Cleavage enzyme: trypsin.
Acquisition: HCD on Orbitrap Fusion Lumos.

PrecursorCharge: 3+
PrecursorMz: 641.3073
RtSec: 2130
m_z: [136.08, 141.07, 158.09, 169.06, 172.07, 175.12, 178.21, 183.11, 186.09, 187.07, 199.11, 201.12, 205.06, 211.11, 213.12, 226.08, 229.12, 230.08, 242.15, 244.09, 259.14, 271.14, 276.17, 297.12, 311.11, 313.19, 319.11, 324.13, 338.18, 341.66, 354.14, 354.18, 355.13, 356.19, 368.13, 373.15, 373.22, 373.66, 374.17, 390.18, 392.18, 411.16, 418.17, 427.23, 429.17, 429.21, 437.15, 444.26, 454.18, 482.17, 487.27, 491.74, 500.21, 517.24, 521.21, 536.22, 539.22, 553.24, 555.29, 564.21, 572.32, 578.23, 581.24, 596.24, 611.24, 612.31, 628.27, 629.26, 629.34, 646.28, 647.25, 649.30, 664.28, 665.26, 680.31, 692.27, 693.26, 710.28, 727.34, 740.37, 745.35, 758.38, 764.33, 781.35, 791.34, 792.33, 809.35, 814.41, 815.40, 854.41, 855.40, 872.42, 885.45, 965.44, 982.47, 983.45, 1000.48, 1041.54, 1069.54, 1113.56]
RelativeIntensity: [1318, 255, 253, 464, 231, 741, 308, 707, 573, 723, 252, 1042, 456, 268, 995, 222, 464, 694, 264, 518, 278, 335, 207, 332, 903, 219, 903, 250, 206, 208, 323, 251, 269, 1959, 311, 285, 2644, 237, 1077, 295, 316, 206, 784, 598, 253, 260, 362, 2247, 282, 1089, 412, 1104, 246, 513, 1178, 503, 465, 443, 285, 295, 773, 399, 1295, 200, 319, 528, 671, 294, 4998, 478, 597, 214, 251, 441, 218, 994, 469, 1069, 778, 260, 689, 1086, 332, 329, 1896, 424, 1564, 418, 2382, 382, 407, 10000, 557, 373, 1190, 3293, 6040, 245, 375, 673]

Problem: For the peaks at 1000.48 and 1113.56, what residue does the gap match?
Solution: It works out to 113.08, which fits leucine or isoleucine (L/I) (residue mass 113.08).

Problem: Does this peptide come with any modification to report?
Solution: Yes, it is modified: oxidation on M4.

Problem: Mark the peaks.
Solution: y1 +R at 175.12, y2 +T at 276.17, y3 +P at 373.22, y4 +A at 444.26, y5 +Q at 572.32, y6 +G at 629.34, y7 +E at 758.38, y8 +G at 815.40, y9 +G at 872.42, y10 +Q at 1000.48, y11 +I at 1113.56, b2 +EV at 229.12, b3 +Y at 392.18, b4 +M[Oxidation] at 539.22, b5 +G at 596.24, b6 +N at 710.28, b7 +V at 809.35, y1-NH3 at 158.09, y2-NH3 at 259.14, y3-NH3 at 356.19, y4-NH3 at 427.23, y5-NH3 at 555.29, y6-NH3 at 612.31, y7-H2O at 740.37, y9-H2O at 854.41, y9-NH3 at 855.40, y10-H2O at 982.47, y10-NH3 at 983.45, y10-H2O^2 at 491.74, b2-H2O at 211.11, b3-H2O at 374.17, b4-H2O at 521.21, b5-H2O at 578.23, b6-CH4SO at 646.28, b6-H2O at 692.27, b6-NH3 at 693.26, b7-CH4SO at 745.35, b7-H2O at 791.34, b7-NH3 at 792.33, a2 at 201.12, a7 at 781.35, int. GE-H2O at 169.06, int. GN at 172.07, int. QG at 186.09, int. GE at 187.07, int. PT at 199.11, int. M[Oxidation]G at 205.06, int. GGE-H2O at 226.08, int. IQ at 242.15, int. GGE at 244.09, int. GNV at 271.14, int. YM[Oxidation] at 311.11, int. M[Oxidation]GN at 319.11, int. GQAP at 354.18, int. YM[Oxidation]G at 368.13, int. M[Oxidation]GNV at 418.17, int. YM[Oxidation]GN at 482.17, imm Y at 136.08

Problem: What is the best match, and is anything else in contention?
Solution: EVYM[Oxidation]GNVIQGGEGQAPTR, 0.99

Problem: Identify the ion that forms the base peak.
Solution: What appears at m/z 872.42 is y9, namely the last 9 residues (GGEGQAPTR), charge 1+.